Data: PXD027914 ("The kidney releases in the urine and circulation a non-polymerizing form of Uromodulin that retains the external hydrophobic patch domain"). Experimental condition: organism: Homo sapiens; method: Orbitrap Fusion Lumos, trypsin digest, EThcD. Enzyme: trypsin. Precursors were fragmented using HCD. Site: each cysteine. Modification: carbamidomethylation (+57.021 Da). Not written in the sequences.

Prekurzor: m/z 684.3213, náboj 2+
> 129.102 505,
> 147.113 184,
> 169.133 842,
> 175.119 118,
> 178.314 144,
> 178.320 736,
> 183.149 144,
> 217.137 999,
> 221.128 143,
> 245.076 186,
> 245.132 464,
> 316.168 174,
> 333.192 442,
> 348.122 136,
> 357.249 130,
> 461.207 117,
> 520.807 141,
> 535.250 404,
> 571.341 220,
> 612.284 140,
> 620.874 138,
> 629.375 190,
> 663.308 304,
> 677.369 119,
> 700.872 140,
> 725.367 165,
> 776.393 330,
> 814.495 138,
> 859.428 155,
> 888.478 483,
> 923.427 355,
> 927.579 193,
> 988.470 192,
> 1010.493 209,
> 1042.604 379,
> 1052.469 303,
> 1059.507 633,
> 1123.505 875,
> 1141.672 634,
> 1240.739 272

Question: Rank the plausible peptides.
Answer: LMAEM[Oxidation]LQSDWK [very high, 99%]

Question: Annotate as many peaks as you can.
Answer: 129.102 = y1-H2O; 147.113 = y1; 217.137 = a2; 245.132 = b2; 316.168 = b3; 333.192 = y2; 348.122 = int AEM[Oxidation]; 461.207 = int AEM[Oxidation]L; 535.250 = y4; 663.308 = y5; 776.393 = y6; 859.428 = y7-CH4SO; 923.427 = y7; 988.470 = y8-CH4SO; 1052.469 = y8; 1059.507 = y9-CH4SO; 1123.505 = y9